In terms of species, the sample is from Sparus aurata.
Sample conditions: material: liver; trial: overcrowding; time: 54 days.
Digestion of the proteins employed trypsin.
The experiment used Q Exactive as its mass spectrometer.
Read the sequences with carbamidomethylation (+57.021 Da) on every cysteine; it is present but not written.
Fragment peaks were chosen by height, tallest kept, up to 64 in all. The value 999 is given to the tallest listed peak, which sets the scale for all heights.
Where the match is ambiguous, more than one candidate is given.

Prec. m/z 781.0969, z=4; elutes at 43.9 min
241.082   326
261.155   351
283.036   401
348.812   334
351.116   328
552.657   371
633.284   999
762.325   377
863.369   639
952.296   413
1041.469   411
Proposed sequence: LQPHPGLEKPEEEEEEEEETEGGEEGGK
Est. probability: 0.60
What each peak is: 261.16 y3 | 633.28 y7 | 762.33 y8 | 863.37 y9